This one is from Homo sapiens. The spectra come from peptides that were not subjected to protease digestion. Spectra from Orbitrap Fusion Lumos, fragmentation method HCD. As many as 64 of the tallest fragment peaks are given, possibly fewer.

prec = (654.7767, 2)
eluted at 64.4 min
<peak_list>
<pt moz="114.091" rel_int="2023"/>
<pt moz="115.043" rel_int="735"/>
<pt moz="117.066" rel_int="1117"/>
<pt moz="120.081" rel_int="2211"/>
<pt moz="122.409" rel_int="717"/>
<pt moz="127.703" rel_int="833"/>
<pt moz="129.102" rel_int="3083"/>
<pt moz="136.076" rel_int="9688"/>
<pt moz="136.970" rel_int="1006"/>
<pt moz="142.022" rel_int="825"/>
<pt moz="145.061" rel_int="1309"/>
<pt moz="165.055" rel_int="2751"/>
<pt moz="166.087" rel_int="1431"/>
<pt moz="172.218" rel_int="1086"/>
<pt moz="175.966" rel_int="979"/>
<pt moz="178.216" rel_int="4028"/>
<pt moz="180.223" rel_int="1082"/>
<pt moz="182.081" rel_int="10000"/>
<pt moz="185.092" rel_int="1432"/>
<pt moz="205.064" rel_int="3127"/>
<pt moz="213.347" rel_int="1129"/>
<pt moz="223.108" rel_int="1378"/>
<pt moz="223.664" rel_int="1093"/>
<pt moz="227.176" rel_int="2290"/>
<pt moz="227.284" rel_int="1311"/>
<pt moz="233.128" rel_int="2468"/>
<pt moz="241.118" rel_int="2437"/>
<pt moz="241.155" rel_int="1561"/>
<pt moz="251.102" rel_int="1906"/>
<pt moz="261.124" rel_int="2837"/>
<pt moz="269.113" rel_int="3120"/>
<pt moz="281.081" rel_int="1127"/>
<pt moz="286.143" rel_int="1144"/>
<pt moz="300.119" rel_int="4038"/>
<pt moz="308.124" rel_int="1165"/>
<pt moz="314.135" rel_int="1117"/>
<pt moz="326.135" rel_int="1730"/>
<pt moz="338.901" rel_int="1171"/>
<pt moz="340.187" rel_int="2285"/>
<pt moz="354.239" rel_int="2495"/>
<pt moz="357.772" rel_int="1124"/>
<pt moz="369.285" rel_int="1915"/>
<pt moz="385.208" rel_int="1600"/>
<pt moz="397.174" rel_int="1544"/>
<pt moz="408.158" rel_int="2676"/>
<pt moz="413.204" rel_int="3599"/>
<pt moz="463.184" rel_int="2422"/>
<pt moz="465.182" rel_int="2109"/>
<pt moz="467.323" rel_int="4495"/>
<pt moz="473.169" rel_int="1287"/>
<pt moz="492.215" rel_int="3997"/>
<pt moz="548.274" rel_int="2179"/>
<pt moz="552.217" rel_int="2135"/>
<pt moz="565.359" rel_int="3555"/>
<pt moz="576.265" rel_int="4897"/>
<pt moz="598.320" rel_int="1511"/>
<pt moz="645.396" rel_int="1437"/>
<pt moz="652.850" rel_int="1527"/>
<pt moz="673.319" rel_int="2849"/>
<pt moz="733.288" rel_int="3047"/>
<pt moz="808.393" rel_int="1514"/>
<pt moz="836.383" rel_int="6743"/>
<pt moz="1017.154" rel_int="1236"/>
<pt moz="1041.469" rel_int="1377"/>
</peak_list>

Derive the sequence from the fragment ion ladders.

Precursor at m/z 654.7767 and 2+, hence neutral mass 1307.539 Da.

In the y series, reading runs from the C-terminus and begins at water plus a proton (19.018):
y1 182.081: +163.063 = Y
y2 269.113: +87.032 = S
y3 326.135: +57.022 = G
y4 473.169: +147.034 = M(+15.99)
y6 733.288: +260.119 = possibly L/I + M(+15.99), or P + Y
Remainder from the last y ion to MH+: 575.26 = a gap, left open

b ladder from the N-terminus, baseline proton = 1.007:
b2 261.124: +260.117 = possibly L/I + M(+15.99), or P + Y
b4 463.184: +202.060 = possibly A + M, or C + V, or D + S
b5 576.265: +113.081 = L/I
b6 673.319: +97.054 = P
b7 836.383: +163.064 = Y

That gives [260.117 Da][202.060 Da]LPYM(ox)GSY; these steps do not settle the rest. L stands for leucine or isoleucine, which have the same mass.

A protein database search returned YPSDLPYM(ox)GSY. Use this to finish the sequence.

260.117: YP, 260.116 by calculation
202.060: SD, 202.059 by calculation
The whole peptide comes to 1307.538 Da, against 1307.539 measured.

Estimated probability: 99%
Explained peaks:
- 182.081: y(1)
- 136.076: Y immonium
- 836.383: b(7)
- 576.265: b(5)
- 300.119: internal PSD
- 413.204: internal PSDL
- 269.113: y(2)
- 733.288: y(6)
- 673.319: b(6)
- 261.124: b(2)
- 408.158: internal PYM(ox)
- 233.128: a(2)
- 463.184: b(4)
- 548.274: a(5)
- 552.217: internal PYM(ox)GS
- 465.182: internal PYM(ox)G
- 251.102: y(2)-H2O
- 326.135: y(3)
- 808.393: a(7)
- 473.169: y(4)
- 308.124: y(3)-H2O